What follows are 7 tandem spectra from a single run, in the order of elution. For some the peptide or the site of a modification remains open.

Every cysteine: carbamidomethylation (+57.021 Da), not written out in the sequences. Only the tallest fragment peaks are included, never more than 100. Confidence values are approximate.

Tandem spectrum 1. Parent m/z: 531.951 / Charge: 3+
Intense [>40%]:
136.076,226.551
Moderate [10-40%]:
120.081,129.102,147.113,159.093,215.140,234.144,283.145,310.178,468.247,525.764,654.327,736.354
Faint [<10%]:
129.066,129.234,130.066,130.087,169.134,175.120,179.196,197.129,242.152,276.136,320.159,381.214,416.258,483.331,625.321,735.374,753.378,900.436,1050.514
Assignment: KLQLSAGGGQWSFSK
Confidence in the match: 90%
Runners-up: -
Fragment ions: 120.081 -> F immonium | 129.102 -> y1-H2O+ | 468.247 -> y4+ | 147.113 -> y1+ | 159.093 -> W immonium | 654.327 -> y5+ | 234.144 -> y2+ | 483.331 -> b4+ | 381.214 -> y3+ | 130.087 -> y1-NH3+

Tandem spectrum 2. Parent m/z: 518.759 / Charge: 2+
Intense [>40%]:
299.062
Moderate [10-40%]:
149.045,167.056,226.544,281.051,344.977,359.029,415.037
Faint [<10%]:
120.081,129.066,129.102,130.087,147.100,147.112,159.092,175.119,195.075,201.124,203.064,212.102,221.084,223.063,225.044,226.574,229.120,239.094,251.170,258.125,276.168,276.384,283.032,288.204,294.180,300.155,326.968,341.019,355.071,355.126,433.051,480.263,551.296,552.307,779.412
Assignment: EQDLAWFK
Confidence in the match: 90%
Runners-up: -
Fragment ions: 294.180 -> y2+ | 147.112 -> y1+ | 129.102 -> y1-H2O+ | 120.081 -> F immonium | 159.092 -> W immonium | 551.296 -> y4+ | 779.412 -> y6+ | 355.126 -> b3-H2O+ | 130.087 -> y1-NH3+ | 480.263 -> y3+ | 276.168 -> y2-H2O+

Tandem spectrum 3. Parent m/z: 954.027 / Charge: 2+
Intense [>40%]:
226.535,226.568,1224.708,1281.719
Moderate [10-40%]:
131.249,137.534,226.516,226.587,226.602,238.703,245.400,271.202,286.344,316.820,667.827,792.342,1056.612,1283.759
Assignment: LNNNGLGPAGGATVAQALLR
Confidence in the match: 60%
Runners-up: -
Fragment ions: 1281.719 -> y14+ | 1224.708 -> y13+ | 1056.612 -> y11+

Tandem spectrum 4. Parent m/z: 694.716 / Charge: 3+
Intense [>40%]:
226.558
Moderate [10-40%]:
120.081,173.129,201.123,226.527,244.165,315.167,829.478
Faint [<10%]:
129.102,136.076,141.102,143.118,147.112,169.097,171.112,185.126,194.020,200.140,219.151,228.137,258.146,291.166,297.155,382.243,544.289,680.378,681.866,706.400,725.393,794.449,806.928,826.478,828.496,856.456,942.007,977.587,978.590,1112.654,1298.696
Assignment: SLGLVYSSVESLKESIVSGK
Confidence in the match: 90%
Runners-up: -
Fragment ions: 173.129 -> a2+ | 829.478 -> y8-H2O+ | 201.123 -> b2+ | 129.102 -> y1-H2O+ | 258.146 -> b3+ | 806.928 -> y15++ | 291.166 -> y3+ | 136.076 -> Y immonium | 725.393 -> y14++ | 147.112 -> y1+ | 856.456 -> y16++ | 681.866 -> y13++

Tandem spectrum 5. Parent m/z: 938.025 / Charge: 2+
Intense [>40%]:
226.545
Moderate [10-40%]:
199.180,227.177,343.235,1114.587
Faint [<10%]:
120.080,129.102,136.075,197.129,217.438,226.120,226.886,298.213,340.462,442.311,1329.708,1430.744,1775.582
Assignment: LIAFTACSNVLGSVVPVK
Confidence in the match: 90%
Runners-up: -
Fragment ions: 227.177 -> b2+ | 199.180 -> a2+ | 343.235 -> y3+ | 1430.744 -> y14+ | 120.080 -> F immonium | 1329.708 -> y13+ | 298.213 -> b3+ | 129.102 -> y1-H2O+ | 442.311 -> y4+

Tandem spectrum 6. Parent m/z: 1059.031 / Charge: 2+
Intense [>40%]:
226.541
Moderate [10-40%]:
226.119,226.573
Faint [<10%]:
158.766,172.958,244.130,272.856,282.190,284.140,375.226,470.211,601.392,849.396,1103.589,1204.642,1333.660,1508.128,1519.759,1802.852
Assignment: GSVAPWWETSADGTALLLDK
Confidence in the match: 90%
Runners-up: -
Fragment ions: 226.119 -> b3-H2O+ | 1519.759 -> y14+ | 1204.642 -> y12+ | 1103.589 -> y11+ | 601.392 -> y5+ | 375.226 -> y3+ | 1333.660 -> y13+ | 244.130 -> b3+

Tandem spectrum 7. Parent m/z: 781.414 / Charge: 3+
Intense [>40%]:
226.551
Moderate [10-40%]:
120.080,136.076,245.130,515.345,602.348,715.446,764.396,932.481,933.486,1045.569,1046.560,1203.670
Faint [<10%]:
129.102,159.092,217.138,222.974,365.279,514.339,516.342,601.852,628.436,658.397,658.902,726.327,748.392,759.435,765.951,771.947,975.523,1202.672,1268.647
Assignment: KDEVYLNLVLEYVPETVYR
Confidence in the match: 60%
Runners-up: -
Fragment ions: 764.396 -> y6+ | 136.076 -> Y immonium | 975.523 -> b8+ | 1268.647 -> y10+ | 748.392 -> b6+

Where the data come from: Origin (species): Fomitopsis pinicola. Digestion of the proteins employed trypsin. Data acquired on Orbitrap Exploris 480.